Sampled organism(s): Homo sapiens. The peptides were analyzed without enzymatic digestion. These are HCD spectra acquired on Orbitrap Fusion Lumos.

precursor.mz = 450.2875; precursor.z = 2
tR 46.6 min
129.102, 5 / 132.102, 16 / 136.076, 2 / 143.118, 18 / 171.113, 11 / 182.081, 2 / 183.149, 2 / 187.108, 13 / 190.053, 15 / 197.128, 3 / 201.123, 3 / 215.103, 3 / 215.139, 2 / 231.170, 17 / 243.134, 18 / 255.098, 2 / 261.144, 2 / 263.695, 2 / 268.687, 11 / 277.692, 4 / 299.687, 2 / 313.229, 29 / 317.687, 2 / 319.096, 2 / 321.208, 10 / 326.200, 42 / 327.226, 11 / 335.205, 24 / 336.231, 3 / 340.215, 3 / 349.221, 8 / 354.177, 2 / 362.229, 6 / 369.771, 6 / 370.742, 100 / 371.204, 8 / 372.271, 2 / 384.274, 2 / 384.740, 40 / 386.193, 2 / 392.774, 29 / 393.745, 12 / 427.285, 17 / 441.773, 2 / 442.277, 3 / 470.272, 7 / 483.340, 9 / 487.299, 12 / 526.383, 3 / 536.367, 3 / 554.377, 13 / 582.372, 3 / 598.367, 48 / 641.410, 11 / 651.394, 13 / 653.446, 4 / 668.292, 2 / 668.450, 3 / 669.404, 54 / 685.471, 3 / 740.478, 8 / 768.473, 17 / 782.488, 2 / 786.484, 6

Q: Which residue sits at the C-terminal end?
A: The residue is leucine or isoleucine (L/I).

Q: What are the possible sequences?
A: DVRVKAVL
P(correct): 99%

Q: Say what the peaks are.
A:
  132.102 y1
  231.170 y2
  685.471 y6
  392.774 y7++
  215.103 b2
  371.204 b3
  470.272 b4
  598.367 b5
  299.687 b5++
  669.404 b6
  335.205 b6++
  768.473 b7
  384.740 b7++
  668.450 y6-NH3
  354.177 b3-NH3
  651.394 b6-H2O
  326.200 b6-H2O++
  187.108 a2
  442.277 a4
  641.410 a6
  740.478 a7
  441.773 p-NH3++
  143.118 internal AV-CO
  171.113 internal AV
  384.274 internal RVK
  483.340 internal VRVK

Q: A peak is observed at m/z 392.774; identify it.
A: m/z 392.774, ion y7++, the last 7 residues (VRVKAVL), charge 2+.

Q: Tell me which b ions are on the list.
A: b2, b3, b4, b5, b6 and b7.